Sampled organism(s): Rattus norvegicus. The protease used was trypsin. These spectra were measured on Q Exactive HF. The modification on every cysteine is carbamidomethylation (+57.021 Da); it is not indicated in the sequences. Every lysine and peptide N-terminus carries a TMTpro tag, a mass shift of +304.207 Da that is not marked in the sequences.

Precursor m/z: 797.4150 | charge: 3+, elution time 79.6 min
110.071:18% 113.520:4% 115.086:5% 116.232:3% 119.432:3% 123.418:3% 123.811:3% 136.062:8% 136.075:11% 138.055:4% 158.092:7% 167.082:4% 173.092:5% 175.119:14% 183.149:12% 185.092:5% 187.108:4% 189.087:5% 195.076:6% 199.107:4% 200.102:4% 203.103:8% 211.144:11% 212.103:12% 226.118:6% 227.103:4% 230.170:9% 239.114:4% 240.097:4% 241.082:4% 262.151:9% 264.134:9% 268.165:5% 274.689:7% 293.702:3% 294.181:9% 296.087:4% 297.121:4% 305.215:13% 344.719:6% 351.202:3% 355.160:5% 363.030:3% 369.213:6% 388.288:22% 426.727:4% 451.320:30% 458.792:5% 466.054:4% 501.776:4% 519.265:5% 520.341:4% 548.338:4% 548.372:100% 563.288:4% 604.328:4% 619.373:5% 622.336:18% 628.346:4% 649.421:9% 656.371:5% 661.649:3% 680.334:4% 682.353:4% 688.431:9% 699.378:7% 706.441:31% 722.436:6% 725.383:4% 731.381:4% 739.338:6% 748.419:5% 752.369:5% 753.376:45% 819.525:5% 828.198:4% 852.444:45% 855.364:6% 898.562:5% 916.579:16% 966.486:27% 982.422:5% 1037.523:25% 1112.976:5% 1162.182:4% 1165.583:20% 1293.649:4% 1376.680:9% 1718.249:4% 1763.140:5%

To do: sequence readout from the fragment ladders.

The neutral mass is 2389.223 Da for the 3+ precursor at m/z 797.4150.

Here is the y series, read from the C-terminus and starting from water plus a proton (19.018):
y1 451.320: +432.302 = K(+304.21)
y2 548.372: +97.052 = P
y3 649.421: +101.049 = T
y4 706.441: +57.020 = G
y5 819.525: +113.084 = L/I
y6 916.579: +97.054 = P
From the last y ion to the intact peptide (MH+): 1473.65 = an unread stretch

b ladder as read from the N-terminus, with a proton (1.007) as the base:
b ion 622.336: +621.329 = possibly M + W, after taking off the terminal +304.21
b ion 753.376: +131.040 = M
b ion 852.444: +99.068 = V
b ion 966.486: +114.042 = N
b ion 1037.523: +71.037 = A
b ion 1165.583: +128.060 = Q
b ion 1293.649: +128.066 = Q

Given the precursor mass, the b ion at 1293.649 and the y ion at 916.579 break bonds that are 181.01 apart: T(+79.97)

Reading, N- to C-terminus: <621.329>MVNAQQT(ph)PLGTPK (unresolved stretches are given as masses). Any L could be I.

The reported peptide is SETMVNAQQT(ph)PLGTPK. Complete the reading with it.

621.329 Da is (tmtpro)-SET, whose residues add up to 621.329.
Whole peptide: calculated 2389.221 Da, measured 2389.223.

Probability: 99%
Ions assigned:
m/z 183.15: internal-PL-CO
m/z 199.11: internal-TP
m/z 200.10: internal-AQ
m/z 211.14: internal-PL
m/z 268.17: internal-PLG
m/z 274.69: y2(2+)
m/z 305.22: cleaved tag
m/z 344.72: y4-H2O(2+)
m/z 369.21: internal-PLGT
m/z 451.32: y1
m/z 458.79: y6(2+)
m/z 548.37: y2
m/z 604.33: b3-H2O
m/z 622.34: b3
m/z 649.42: y3
m/z 688.43: y4-H2O
m/z 706.44: y4
m/z 725.38: a4
m/z 753.38: b4
m/z 819.53: y5
m/z 852.44: b5
m/z 898.56: y6-H2O
m/z 916.58: y6
m/z 966.49: b6
m/z 1037.52: b7
m/z 1165.58: b8
m/z 1293.65: b9
m/z 1376.68: b10-H3PO4